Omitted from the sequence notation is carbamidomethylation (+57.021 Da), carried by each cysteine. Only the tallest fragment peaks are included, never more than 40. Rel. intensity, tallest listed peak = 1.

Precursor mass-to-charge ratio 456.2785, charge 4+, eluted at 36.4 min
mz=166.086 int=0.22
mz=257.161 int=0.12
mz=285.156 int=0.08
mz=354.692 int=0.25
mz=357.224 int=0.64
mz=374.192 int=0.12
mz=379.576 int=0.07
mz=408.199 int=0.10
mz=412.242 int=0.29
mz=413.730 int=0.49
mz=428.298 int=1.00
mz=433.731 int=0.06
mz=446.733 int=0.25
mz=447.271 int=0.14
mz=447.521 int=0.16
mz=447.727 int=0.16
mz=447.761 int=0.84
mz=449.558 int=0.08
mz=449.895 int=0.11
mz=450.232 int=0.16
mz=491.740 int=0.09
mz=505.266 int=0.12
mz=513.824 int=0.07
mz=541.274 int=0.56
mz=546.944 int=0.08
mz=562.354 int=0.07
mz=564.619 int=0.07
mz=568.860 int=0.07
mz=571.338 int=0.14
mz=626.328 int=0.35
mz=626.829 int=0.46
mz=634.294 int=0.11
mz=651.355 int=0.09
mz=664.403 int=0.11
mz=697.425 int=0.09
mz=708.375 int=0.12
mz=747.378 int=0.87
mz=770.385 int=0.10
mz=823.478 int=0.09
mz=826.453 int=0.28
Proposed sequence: unidentified
Measured neutral mass: 1821.085 Da

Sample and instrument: Sampled organism(s): Chlamydomonas reinhardtii. Sample conditions: run type: fraction series; strain: UTEX 90; material: whole-cell native extract; treatment: DSSO crosslinking (0.5 mM, 1 hour); extract: size exclusion chromatography fraction of native extract; fraction: SEC fraction 15. Digestion enzyme: chymotrypsin. Precursors were fragmented using CID; instrument: Orbitrap Fusion Lumos.